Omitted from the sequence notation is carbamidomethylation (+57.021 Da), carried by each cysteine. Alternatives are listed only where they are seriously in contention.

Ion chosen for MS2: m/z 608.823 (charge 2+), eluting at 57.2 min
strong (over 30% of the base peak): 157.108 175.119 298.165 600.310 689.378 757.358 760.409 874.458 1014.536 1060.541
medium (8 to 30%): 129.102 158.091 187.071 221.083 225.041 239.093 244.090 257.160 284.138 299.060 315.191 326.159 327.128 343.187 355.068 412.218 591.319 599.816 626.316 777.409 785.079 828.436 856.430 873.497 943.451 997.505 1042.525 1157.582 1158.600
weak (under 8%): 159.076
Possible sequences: {"RWPWMVSVR": "99%"}
Formula: C57H85N17O11S; Theoretical neutral mass: 1215.6335 Da; Bond coverage: 8 of 8; From protein: Probable threonine protease PRSS50 (PRSS50, Q9UI38); Protein positions: 123-131; Protein's organism: Homo sapiens
Matched peaks:
ion	m/z
y1-H2O	157.108
y1-NH3	158.091
y1	175.119
y2-NH3	257.160
internal-WP	284.138
a2	315.191
b2-NH3	326.159
b2	343.187
y5	591.319
parent-H2O++	599.816
parent-NH3++	600.310
b4	626.316
b5	757.358
y6	777.409
a6	828.436
b6	856.430
y7	874.458
b7	943.451
a8	1014.536
b8	1042.525
y8	1060.541

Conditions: The material is from Homo sapiens. The proteins were cleaved with trypsin. Fragmentation = HCD.